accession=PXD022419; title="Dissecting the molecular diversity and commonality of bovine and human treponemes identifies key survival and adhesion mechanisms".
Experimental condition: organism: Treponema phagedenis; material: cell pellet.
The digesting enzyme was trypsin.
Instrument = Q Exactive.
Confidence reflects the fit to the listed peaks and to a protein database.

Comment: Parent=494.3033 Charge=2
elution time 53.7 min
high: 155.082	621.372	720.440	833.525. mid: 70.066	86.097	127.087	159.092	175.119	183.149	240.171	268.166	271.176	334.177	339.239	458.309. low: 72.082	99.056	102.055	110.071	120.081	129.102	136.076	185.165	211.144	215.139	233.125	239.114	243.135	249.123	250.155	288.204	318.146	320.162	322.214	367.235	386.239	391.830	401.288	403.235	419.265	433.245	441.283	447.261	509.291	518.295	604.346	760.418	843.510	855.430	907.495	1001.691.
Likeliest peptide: GPLVYGLIR
Confidence: confident, 99%
Precursor error: +0.8 ppm
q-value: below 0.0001
From protein: AMP-binding enzyme (TPHV1_30059, A0A0B7GU23)
Order not shown by the fragments: G1-P2
Fragment annotation:
y(1) 175.119
y(2) 288.204
y(3) 401.288
y(4) 458.309
y(5) 621.372
y(6) 720.440
y(7) 833.525
b(2) 155.082
b(3) 268.166
b(4) 367.235
y(2)-NH3 271.176
y(4)-NH3 441.283
y(5)-NH3 604.346
b(3)-H2O 250.155
a(2) 127.087
a(3) 240.171
a(4) 339.239
int. PL-CO 183.149
int. PL 211.144
int. VYG 320.162
int. YGL 334.177
int. LVYG 433.245
int. YGLI 447.261
imm. P 70.066
imm. V 72.082
imm. L/I 86.097
imm. Y 136.076